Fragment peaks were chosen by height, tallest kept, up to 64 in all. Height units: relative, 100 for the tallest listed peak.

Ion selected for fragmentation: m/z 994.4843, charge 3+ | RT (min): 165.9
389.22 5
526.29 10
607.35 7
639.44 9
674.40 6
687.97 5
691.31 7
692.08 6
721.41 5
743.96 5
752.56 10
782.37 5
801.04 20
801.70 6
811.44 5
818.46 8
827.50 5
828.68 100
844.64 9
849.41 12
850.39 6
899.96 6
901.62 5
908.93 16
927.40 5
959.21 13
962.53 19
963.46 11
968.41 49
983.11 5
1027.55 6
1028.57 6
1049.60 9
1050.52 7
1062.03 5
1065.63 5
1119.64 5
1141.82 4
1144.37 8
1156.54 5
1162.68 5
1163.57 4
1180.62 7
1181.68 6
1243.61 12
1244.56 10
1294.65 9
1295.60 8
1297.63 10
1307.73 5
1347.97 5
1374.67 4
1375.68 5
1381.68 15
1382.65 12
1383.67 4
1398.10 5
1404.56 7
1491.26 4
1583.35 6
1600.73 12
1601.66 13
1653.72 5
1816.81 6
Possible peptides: {"[TMT6plex]-TYINQLSMNSPEMSEC[Carbamidomethyl]DILHTLR": 0.99}
Monoisotopic mass: 2980.4296 Da; Precursor error: +0.5 ppm; Matched intensity: 42%; From protein: E3 ubiquitin-protein ligase UBR4 (UBR4, Q5T4S7); Protein positions: 1018-1040; Taxon: Homo sapiens
Assignments:
389.22 5 y3
526.29 10 y4
607.35 7 b3
639.44 9 y5
674.40 6 unknown
687.97 5 y11(2+)
691.31 7 unknown
692.08 6 unknown
721.41 5 b4
743.96 5 unknown
752.56 10 y6 or y12(2+)
782.37 5 unknown
801.04 20 y13(2+)
801.70 6 unknown
811.44 5 unknown
818.46 8 unknown
827.50 5 unknown
828.68 100 unknown
844.64 9 y14(2+)
849.41 12 b5
850.39 6 b5 isotope
899.96 6 unknown
901.62 5 y15(2+)
908.93 16 unknown
927.40 5 unknown
959.21 13 unknown
962.53 19 b6
963.46 11 b6 isotope
968.41 49 unknown
983.11 5 unknown
1027.55 6 y8
1028.57 6 unknown
1049.60 9 b7
1050.52 7 b7 isotope
1062.03 5 unknown
1065.63 5 unknown
1119.64 5 unknown
1141.82 4 unknown
1144.37 8 unknown
1156.54 5 y9
1162.68 5 b8-H2O
1163.57 4 unknown
1180.62 7 b8
1181.68 6 b8 isotope
1243.61 12 y10
1244.56 10 unknown
1294.65 9 b9
1295.60 8 b9 isotope
1297.63 10 unknown
1307.73 5 unknown
1347.97 5 unknown
1374.67 4 y11
1375.68 5 unknown
1381.68 15 b10
1382.65 12 b10 isotope
1383.67 4 unknown
1398.10 5 unknown
1404.56 7 unknown
1491.26 4 unknown
1583.35 6 unknown
1600.73 12 y13
1601.66 13 y13 isotope
1653.72 5 unknown
1816.81 6 unknown

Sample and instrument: The sample material stems from Homo sapiens. Recorded for this sample: run type: fraction series; strain: Jurkat; material: cells; health: T-cell acute lymphoblastic leukemia cell line; time: 4 hours; tmt channels: vehicle (DMSO) x3, ALV1 1 µM, ALV2 1 µM; fraction: 3. Enzymatic digestion was performed using trypsin. The spectra come from Orbitrap Fusion Lumos, and fragmentation was by CID. The fragment scans are low resolution (about ±0.5 m/z).